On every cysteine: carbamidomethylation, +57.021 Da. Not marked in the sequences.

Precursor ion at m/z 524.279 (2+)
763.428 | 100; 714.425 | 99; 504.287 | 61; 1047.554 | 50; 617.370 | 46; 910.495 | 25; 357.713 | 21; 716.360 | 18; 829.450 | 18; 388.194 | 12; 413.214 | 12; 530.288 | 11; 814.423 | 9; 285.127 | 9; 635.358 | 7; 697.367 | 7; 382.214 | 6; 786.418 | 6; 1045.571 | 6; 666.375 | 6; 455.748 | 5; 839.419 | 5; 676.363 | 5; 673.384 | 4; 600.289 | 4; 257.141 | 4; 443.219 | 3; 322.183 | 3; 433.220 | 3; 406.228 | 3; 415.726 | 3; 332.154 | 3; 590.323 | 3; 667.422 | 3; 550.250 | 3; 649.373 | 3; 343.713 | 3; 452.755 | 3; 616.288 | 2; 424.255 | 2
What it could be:
  HFPFSVVSK, confident
Formula: C51H74N12O12
Calculated monoisotopic mass: 1046.5549 Da
Intensity explained: 37%
Cleavages seen: 5 of 8
Protein's organism: Periconia digitata
Precursor neutral mass: 1046.543 Da
Explained peaks: 763.428 is y7, 1047.554 is precursor, 910.495 is y8, 814.423 is b7, 285.127 is b2, 382.214 is y7^2+, 786.418 is a7, 666.375 is y6, 455.748 is y8^2+, 257.141 is a2, 616.288 is b5

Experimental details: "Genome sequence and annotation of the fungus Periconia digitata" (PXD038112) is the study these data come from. In terms of species, the sample is from Periconia digitata. Sample details: strain: Y3 (CNCM I-4278); material: mycelium. Proteins were proteolysed with trypsin. MS/MS acquired on timsTOF Pro.